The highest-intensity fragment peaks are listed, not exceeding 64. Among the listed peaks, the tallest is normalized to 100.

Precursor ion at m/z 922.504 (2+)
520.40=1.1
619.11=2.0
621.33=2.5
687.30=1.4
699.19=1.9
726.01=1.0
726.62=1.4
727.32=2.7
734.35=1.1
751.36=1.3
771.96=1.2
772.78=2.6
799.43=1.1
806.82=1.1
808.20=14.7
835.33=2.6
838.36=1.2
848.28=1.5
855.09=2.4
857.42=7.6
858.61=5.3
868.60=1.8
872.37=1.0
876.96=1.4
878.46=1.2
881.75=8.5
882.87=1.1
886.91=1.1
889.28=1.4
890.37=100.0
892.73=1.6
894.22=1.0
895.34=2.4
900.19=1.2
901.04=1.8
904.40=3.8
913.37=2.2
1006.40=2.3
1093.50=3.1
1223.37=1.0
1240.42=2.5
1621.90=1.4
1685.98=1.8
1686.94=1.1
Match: (+229.16)-NM(+15.99)LFSGTNITSGK(+229.16)
Estimated confidence: 0.90
Modifications: a TMT 6/10/11-plex tag on the N-terminus, oxidation on M2 and a TMT 6/10/11-plex tag on K13; Theoretical neutral mass: 1842.9915 Da; Matched intensity: 6%; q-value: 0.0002; Taxon: Homo sapiens; Residues whose order the peaks leave open: N1-L3, F4-S5, T7-I9, T10-K13
Peak labels: 621.33 [y4], 895.34 [b6], 913.37 [p-H2O++], 1006.40 [y8], 1240.42 [y10]

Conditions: The analysed material came from Homo sapiens. Experimental condition: run type: fraction series; material: hiPSC-derived pancreatic endocrine cells and adult pancreatic islets (mixed in TMT pool); extract: basic pH reversed-phase peptide fraction. Protease: trypsin. Tandem mass spectra were obtained on Orbitrap Fusion by means of CID fragmentation. Expect fragment mass errors of up to 0.5 m/z.